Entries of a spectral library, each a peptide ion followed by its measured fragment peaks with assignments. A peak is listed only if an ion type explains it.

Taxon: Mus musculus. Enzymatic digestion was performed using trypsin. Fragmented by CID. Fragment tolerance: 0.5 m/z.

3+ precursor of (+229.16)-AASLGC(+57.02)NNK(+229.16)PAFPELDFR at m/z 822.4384
322.17 / 211 y2
550.14 / 23 y4
687.68 / 95 b9^2
724.99 / 20 y10^2
776.03 / 29 y6
781.85 / 24 y11^2
845.71 / 166 b12^2
958.58 / 96 b14^2
1072.79 / 1000 b16^2
1091.29 / 48 y9
Confidence: 0.99

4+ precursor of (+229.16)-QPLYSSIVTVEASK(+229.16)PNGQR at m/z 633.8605
427.22 / 403 a2
464.79 / 229 y6^2
505.97 / 94 y12^3
508.32 / 184 y7^2
571.15 / 1000 y5
572.15 / 221 y5+i
608.43 / 247 y9^2
609.99 / 199 b9^2
650.42 / 620 b10-18^2
657.78 / 256 y10^2
659.74 / 154 b10^2
723.90 / 341 b11^2
748.97 / 72 y12-18^2
758.26 / 193 y12^2
759.51 / 895 b12^2
800.36 / 383 b5-18
802.89 / 98 b13^2
981.78 / 98 b14^2
Confidence: 0.99

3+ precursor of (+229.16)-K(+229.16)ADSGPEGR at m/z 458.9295
158.02 / 21 y1-17
215.16 / 21 y2-17
232.14 / 287 y2
294.31 / 31 b1^2
387.25 / 661 b3^2
430.72 / 55 b4^2
450.16 / 86 b5-18^2
453.00 / 136 precursor-18^3
507.82 / 53 b6^2
515.10 / 24 y5
572.36 / 1000 b7^2
600.53 / 94 b8^2
602.28 / 276 y6
Confidence: 0.99

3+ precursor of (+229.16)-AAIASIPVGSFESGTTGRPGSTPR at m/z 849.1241
301.15 / 107 b1
344.18 / 51 a2
372.19 / 222 b2
457.21 / 60 a3
485.22 / 223 b3
486.13 / 70 b3+i
556.16 / 149 b4
557.11 / 65 b4+i
587.48 / 515 y12^2
614.14 / 370 y6
615.13 / 100 y6+i
625.20 / 113 b5-18
643.17 / 284 b5
644.21 / 105 b5+i
738.22 / 342 b6-18
739.26 / 160 b6-18+i
756.19 / 387 b6
757.21 / 185 b6+i
810.25 / 73 y8-17
843.23 / 512 precursor-18^3
886.80 / 128 y18-17^2 or y18-18^2
895.64 / 1000 y18^2
911.25 / 52 y9-17
952.08 / 233 y19^2
966.68 / 421 b18^2
995.76 / 462 y20^2
1031.28 / 984 y21^2
1087.93 / 633 y22^2
1123.19 / 382 y23^2
1185.97 / 120 b23^2
Confidence: 0.99

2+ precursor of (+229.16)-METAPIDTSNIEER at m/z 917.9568
304.20 / 54 y2
361.19 / 40 b1
490.12 / 152 b2
563.22 / 42 a3
591.21 / 154 b3
634.28 / 44 a4
644.23 / 39 b4-18
662.15 / 347 b4
848.29 / 722 y7
849.25 / 77 y7+i
872.41 / 108 b6
908.94 / 1000 precursor-18^2
946.38 / 41 y8-17
963.15 / 36 y8
987.33 / 601 b7
988.28 / 40 b7+i
1088.27 / 36 b8
1173.57 / 522 y10
1244.56 / 78 y11
1289.43 / 36 b10
1345.44 / 183 y12
1346.26 / 49 y12+i
1474.57 / 70 y13
1531.84 / 137 b12
1660.73 / 101 b13
Confidence: 0.99

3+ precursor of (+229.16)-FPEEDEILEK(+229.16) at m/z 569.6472
309.82 / 110 y3^2
376.31 / 427 y1
505.28 / 485 y2
506.24 / 123 y2+i
545.47 / 761 b7^2
602.04 / 1000 b8^2
618.35 / 229 y3
619.42 / 50 y3+i
666.24 / 295 b9^2 or y9^2
1089.49 / 72 b7
Confidence: 0.99